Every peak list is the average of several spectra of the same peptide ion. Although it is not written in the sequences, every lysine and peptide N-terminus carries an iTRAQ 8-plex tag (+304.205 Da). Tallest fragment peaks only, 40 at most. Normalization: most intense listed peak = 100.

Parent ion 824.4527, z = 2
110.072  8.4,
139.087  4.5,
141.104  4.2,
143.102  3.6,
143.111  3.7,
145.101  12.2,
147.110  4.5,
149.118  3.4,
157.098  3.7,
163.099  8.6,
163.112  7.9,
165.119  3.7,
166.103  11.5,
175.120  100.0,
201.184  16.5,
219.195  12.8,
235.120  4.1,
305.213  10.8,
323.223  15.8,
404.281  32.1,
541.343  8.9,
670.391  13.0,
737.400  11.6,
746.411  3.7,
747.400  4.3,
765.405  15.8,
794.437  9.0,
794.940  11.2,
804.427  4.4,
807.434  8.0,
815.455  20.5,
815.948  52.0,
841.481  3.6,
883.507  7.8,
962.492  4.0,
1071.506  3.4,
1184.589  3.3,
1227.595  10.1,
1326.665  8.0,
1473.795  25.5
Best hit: VHEGRPHIQDR
Match confidence: almost certain, 99%
Other possibilities: n/a
Mods: only the fixed ones; Elemental formula: C63[13C]7H114N25[15N]O20; Calculated mass: 1646.8908 Da; Backbone bonds with an ion: 5 of 10; Source protein: Carbamoyl phosphate synthase large chain (carB, P00968); Location: 994-1004; Organism: Escherichia coli; Residues whose order the peaks leave open: G4-R5, P6-D10
Peak labels:
175.12: y1
765.41: y6
404.28: b1
541.34: b2
670.39: b3
883.51: b5
1473.80: b10
737.40: b10++
747.40: y6-H2O
1227.60: y10-NH3
815.46: prec-H2O++
815.95: prec-NH3++
235.12: internal PH
110.07: Imm-H
305.21: tag ion

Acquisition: Sample from Escherichia coli. The technique used to fragment the peptides was HCD.